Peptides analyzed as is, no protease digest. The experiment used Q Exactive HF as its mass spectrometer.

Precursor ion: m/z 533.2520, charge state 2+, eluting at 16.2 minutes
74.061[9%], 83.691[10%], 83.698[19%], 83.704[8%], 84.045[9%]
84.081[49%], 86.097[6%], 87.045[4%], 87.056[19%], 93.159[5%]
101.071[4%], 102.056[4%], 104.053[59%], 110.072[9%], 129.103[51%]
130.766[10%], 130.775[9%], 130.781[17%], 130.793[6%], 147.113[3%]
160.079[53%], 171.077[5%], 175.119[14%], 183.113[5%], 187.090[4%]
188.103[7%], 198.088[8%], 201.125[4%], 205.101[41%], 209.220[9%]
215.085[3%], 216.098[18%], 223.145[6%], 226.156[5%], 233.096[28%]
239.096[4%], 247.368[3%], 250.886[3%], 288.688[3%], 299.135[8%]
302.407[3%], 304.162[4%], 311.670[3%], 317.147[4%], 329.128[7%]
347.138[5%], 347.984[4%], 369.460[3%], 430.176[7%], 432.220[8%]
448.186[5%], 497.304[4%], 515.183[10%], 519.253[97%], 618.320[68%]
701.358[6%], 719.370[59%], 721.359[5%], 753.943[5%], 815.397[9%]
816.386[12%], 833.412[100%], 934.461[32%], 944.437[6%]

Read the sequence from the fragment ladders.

The precursor ion at m/z 533.2520 carries charge 2+, so its neutral mass is 1064.489 Da.

Stepping through the y ions from the C-terminus, beginning from water plus a proton (19.018):
y1 175.119: +156.101 = R
y2 304.162: +129.043 = E
y3 432.220: +128.058 = Q
y4 519.253: +87.033 = S
y5 618.320: +99.067 = V
y6 719.370: +101.050 = T
y7 833.412: +114.042 = N
y8 934.461: +101.049 = T
Final y -> MH+: 131.04 = M

The b ladder begins at 1.007 (a proton) and is read from the N-terminus:
b2 233.096: +232.089 = a gap consistent with M + T
b3 347.138: +114.042 = N
b4 448.186: +101.048 = T

Peptide matched to the spectrum: MTNTVSQER, computed mass 1064.492 Da.

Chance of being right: 0.99
Fragment annotation: 74.06 is immonium T; 84.05 is immonium E-18; 87.06 is immonium N; 101.07 is immonium Q; 102.06 is immonium E; 104.05 is immonium M; 175.12 is y1; 183.11 is internal-TV-18; 188.10 is internal-TN-28; 198.09 is internal-TN-18; 201.13 is internal-TV; 205.10 is a2; 215.09 is b2-18; 216.10 is internal-TN; 233.10 is b2; 299.14 is internal-TNT-18; 304.16 is y2; 317.15 is internal-TNT; 329.13 is b3-18; 347.14 is b3; 430.18 is b4-18; 432.22 is y3; 448.19 is b4; 519.25 is y4; 618.32 is y5; 701.36 is y6-18; 719.37 is y6; 815.40 is y7-18; 816.39 is y7-17; 833.41 is y7; 934.46 is y8